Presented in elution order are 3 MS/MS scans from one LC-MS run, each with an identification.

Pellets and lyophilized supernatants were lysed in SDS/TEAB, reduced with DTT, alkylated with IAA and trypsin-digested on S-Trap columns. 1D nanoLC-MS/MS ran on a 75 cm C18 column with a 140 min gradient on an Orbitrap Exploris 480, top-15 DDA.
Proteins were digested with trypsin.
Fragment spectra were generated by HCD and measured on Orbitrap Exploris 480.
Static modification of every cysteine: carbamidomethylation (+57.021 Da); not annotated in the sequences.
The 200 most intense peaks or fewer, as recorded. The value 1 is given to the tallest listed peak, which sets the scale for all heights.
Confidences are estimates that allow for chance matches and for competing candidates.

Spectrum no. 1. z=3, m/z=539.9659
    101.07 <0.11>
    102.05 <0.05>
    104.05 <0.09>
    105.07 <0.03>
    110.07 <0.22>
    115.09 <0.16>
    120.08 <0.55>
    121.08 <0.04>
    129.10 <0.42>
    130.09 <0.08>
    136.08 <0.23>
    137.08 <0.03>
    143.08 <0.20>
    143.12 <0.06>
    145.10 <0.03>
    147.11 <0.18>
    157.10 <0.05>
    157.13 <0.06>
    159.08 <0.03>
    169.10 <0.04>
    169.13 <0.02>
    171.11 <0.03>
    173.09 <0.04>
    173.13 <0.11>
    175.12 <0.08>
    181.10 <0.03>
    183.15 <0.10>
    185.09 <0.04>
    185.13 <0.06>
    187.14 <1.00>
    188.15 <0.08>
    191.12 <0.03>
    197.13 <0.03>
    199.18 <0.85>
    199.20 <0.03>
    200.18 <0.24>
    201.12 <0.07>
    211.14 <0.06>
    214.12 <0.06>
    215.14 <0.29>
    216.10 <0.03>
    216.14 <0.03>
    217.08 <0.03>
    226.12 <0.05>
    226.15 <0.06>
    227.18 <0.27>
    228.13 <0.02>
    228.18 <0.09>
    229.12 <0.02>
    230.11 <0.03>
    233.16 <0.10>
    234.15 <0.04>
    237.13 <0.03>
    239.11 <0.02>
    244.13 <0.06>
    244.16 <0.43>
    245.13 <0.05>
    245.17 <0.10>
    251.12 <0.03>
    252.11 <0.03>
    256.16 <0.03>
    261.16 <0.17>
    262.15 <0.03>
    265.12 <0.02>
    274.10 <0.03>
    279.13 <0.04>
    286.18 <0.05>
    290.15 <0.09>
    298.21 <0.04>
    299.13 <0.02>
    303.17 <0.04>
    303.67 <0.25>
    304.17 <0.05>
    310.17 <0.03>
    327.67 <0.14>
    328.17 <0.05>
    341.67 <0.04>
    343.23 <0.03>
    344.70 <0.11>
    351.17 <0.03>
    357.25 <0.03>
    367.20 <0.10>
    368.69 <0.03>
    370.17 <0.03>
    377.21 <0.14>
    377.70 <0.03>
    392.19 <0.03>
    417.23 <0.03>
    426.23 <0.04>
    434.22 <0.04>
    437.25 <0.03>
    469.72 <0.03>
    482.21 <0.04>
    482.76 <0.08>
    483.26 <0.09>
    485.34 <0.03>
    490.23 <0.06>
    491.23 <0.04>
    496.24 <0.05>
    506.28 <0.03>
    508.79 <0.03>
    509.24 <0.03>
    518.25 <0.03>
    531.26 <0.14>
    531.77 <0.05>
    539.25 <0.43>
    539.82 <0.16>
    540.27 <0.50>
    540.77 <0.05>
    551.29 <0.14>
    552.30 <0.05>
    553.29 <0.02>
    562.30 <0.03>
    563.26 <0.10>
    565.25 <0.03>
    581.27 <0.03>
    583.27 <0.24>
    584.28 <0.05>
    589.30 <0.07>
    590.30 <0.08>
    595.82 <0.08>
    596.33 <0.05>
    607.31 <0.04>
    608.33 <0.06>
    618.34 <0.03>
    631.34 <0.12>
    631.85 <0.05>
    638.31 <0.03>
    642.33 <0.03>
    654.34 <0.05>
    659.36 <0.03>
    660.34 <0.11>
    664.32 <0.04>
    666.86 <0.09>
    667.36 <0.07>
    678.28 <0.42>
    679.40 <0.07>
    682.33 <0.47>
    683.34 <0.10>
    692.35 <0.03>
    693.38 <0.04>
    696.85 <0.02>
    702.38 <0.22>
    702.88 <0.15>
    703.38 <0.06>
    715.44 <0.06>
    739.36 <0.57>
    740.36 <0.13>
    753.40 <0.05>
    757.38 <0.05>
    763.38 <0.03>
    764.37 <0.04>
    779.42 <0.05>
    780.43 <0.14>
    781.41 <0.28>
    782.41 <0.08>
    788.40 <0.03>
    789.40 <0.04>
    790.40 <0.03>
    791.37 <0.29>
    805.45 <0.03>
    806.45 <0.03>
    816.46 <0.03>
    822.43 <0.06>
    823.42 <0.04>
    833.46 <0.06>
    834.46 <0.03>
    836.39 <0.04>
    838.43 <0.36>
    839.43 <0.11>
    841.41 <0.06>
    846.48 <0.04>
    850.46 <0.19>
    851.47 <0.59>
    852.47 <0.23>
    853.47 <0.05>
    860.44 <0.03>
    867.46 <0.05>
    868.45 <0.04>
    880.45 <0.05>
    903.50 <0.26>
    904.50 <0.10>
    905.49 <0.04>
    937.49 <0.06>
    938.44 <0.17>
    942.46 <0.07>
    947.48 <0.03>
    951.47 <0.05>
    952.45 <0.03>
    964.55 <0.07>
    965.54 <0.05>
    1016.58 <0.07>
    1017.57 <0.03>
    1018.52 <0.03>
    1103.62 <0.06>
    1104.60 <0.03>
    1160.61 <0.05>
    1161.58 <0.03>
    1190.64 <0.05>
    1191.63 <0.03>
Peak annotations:
immonium E 102.05
immonium M 104.05
y1-H2O 129.10
y1-NH3 130.09
y1 147.11
a2 187.14
a2 M+1 188.15
b2-H2O 197.13
int(AAA) 214.12
b2 215.14
b2 M+1 216.14
y2-H2O 226.15
int(AAS) 230.11
y2 244.16
y2 M+1 245.17
int(LAA) 256.16
b3 286.18
y3 357.25
y4 485.34
y9++ 508.79
y10++ 552.30
y11++ 595.82
y11++ M+1 596.33
y12++ 631.34
y12++ M+1 631.85
y13++ 666.86
y13++ M+1 667.36
y14-H2O++ 693.38
y14++ 702.38
y14++ M+1 702.88
y14++ M+2 703.38
y6 715.44
y7 846.48
y8 903.50
y8 M+1 904.50
y9 1016.58
y10 1103.62
y11 1190.64
Ranking:
- TLAAASSLGMTEKLPK [0.99]
Protein's organism: Bacteroides intestinalis
Probable second peptide in the scan: SLVHNMVVGVSEGYK [z=3] - b2 201.12, y2 310.17, y3 367.20, y4 496.24, b5 551.29, y5 583.27, b6 682.33, y7 739.36, b7 781.41, y8 838.43, b9 937.49

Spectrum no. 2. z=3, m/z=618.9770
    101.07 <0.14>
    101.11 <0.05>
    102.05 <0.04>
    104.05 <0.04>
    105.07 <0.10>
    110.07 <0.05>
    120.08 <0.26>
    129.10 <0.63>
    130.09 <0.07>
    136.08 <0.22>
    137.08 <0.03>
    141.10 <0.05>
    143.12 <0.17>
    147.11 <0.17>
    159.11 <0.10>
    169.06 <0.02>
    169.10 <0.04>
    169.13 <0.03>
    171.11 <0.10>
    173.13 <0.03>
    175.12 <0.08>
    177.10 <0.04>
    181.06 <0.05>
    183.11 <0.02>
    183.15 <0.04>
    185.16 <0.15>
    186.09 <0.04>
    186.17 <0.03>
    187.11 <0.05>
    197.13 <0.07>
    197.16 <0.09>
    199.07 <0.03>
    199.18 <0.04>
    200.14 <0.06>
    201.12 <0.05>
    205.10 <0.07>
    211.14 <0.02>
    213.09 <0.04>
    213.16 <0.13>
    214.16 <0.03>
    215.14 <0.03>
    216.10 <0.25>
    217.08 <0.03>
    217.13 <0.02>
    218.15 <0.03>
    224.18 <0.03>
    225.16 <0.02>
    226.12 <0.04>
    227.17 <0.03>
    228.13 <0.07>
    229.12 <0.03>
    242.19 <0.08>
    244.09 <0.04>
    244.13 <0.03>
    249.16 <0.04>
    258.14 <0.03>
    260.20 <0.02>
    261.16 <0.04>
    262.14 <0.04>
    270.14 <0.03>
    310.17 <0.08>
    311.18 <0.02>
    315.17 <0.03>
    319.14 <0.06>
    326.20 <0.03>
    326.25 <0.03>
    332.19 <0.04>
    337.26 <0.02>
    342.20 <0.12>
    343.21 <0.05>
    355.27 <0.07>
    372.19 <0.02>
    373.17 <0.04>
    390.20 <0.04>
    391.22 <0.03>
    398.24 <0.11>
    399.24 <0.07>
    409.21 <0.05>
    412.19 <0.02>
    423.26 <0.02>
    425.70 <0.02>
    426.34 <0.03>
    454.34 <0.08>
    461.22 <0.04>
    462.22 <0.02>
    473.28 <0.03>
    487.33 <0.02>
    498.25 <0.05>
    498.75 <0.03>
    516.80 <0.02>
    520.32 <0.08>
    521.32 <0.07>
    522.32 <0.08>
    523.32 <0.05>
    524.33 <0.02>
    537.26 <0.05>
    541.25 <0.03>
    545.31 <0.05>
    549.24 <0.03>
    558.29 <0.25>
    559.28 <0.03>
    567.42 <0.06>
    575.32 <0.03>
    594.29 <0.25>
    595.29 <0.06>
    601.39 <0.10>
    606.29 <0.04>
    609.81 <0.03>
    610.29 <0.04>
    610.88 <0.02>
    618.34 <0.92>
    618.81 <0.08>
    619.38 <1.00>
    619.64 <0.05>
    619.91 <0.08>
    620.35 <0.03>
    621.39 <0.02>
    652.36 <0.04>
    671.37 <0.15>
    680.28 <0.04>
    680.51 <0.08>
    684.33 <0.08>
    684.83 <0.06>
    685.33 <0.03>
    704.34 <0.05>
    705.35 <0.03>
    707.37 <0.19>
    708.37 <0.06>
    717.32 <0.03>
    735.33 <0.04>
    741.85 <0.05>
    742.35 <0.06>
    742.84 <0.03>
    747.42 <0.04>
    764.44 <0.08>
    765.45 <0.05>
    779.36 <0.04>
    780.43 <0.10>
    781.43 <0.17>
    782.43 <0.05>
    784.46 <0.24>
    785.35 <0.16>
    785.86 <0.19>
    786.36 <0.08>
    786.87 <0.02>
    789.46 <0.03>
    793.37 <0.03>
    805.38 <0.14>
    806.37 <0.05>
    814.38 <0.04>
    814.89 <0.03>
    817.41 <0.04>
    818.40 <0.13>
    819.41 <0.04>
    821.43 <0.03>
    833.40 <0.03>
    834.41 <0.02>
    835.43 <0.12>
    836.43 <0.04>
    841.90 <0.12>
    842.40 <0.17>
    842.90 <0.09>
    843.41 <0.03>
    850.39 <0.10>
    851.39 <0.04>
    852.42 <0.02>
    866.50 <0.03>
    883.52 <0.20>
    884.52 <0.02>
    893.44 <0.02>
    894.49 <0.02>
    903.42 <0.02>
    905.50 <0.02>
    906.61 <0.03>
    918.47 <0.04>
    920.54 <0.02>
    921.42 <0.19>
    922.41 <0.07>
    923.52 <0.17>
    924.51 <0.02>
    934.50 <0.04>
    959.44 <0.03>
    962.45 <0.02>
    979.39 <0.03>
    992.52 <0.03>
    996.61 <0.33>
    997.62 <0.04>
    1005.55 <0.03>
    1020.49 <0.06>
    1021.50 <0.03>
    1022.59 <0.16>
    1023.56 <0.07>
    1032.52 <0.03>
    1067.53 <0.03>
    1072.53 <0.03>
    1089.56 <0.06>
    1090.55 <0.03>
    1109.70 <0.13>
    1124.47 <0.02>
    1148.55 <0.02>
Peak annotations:
immonium Q 101.07
immonium K 101.11
immonium E 102.05
immonium F 120.08
y1-H2O 129.10
y1-NH3 130.09
immonium Y 136.08
immonium Y M+1 137.08
y1 147.11
a2 159.11
b2-H2O 169.10
b2 187.11
y2-H2O 244.13
y2 262.14
y3-H2O 372.19
y3-NH3 373.17
y3 390.20
int(VQLG) 398.24
y7-H2O++ 409.21
b8++ 425.70
b9++ 461.22
y4 537.26
b5 559.28
y5 594.29
y5 M+1 595.29
y6 707.37
y6 M+1 708.37
b7 779.36
y7-H2O 817.41
y7-NH3 818.40
y7-NH3 M+1 819.41
y7 835.43
y7 M+1 836.43
b8 850.39
b8 M+1 851.39
a9 893.44
b9-H2O 903.42
b9 921.42
y8 934.50
y9 1005.55
b10 1020.49
b10 M+1 1021.50
b11 1148.55
Ranking:
- SVEKDGYAAVQLGFQDK [0.99]
Protein's organism: Bacteroides intestinalis
Probable second peptide in the scan: KLLVILPEANK [z=2] - b2 242.19, y2 261.16, y3 332.19, b3 355.27, b4 454.34, y5 558.29, b5 567.42, y6 671.37, b6 680.51, y7 784.46, y8 883.52, y9 996.61, y10 1109.70

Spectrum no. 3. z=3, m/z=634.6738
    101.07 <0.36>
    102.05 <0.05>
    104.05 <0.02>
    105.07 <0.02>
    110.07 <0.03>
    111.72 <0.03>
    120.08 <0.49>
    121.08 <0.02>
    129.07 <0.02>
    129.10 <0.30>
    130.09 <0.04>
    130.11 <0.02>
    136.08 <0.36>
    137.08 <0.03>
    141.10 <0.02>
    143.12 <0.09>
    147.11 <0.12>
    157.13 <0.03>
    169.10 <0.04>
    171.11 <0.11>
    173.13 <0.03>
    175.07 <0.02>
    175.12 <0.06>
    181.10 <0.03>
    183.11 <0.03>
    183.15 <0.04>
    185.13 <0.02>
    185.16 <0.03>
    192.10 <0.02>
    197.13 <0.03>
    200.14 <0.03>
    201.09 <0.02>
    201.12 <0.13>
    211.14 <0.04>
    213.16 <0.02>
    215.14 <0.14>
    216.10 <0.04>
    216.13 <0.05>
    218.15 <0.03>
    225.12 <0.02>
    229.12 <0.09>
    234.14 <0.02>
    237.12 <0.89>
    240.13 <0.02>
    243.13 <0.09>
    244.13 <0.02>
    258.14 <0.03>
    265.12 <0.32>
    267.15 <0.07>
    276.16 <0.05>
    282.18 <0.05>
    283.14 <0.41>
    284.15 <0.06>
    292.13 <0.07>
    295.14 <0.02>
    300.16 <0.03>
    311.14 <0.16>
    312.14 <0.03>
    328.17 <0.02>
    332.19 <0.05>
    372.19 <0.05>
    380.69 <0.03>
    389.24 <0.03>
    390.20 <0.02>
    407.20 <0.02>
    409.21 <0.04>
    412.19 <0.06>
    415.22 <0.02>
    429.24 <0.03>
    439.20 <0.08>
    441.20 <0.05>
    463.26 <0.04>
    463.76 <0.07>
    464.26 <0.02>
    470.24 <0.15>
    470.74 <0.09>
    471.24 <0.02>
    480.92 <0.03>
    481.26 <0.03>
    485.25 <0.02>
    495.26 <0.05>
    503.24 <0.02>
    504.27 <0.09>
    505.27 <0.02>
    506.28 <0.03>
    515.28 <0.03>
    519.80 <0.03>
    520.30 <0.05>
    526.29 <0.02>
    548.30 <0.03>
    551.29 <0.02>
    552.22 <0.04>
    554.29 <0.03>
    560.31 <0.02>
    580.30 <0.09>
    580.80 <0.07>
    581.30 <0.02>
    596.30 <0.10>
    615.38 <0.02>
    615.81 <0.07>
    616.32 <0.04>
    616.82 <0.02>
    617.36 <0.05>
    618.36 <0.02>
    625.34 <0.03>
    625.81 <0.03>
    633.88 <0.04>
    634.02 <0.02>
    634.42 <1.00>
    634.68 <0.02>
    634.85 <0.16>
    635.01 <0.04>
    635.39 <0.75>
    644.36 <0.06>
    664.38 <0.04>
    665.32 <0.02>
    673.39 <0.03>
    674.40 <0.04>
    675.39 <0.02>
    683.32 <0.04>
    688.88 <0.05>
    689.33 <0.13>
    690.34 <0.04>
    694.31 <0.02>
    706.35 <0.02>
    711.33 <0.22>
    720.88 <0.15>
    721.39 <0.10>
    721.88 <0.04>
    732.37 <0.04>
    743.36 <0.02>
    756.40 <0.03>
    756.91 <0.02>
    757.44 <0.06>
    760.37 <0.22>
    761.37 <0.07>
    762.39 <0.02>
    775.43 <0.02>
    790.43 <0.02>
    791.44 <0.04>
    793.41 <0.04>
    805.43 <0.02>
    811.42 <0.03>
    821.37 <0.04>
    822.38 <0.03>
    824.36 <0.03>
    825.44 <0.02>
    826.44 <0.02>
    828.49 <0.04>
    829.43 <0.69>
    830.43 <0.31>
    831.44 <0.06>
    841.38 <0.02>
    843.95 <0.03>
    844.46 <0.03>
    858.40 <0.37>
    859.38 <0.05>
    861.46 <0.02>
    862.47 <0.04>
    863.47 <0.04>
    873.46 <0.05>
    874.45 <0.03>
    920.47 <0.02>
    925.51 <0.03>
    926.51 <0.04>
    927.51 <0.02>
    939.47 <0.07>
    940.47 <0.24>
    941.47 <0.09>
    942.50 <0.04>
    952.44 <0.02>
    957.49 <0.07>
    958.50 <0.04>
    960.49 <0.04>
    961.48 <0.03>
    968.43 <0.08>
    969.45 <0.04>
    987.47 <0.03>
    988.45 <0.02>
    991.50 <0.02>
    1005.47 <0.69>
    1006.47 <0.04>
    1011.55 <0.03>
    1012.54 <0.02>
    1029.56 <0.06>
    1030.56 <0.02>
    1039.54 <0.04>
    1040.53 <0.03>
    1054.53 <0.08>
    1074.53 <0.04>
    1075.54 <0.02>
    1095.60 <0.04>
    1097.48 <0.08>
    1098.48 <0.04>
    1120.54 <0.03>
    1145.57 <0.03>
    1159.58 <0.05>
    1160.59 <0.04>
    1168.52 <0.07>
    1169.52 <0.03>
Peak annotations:
immonium E 102.05
immonium H 110.07
immonium F 120.08
immonium F M+1 121.08
y1-H2O 129.10
y1-NH3 130.09
y1-H2O M+1 130.11
y1 147.11
b2 216.13
y2 234.14
y7++ 380.69
b9-NH3++ 463.26
y4 485.25
b10-H2O++ 506.28
b10++ 515.28
prec+++ 634.68
prec+++ M+1 635.01
b6 644.36
y6 689.33
y6 M+1 690.34
y7-NH3 743.36
b7 757.44
y7 760.37
y7 M+1 761.37
y16++ 843.95
y8 873.46
b9-NH3 925.51
y9 960.49
b10-H2O 1011.55
b10 1029.56
y10 1074.53
y10 M+1 1075.54
y11 1145.57
Ranking:
- SKSLEVIANSLAGFNHSK [0.99]
Probable second peptide in the scan: TYFFDTYNAK [z=2] - y2 218.15, b2 265.12, y3 332.19, b3 412.19, y4 495.26, y5 596.30, y6 711.33, y7 858.40, y8 1005.47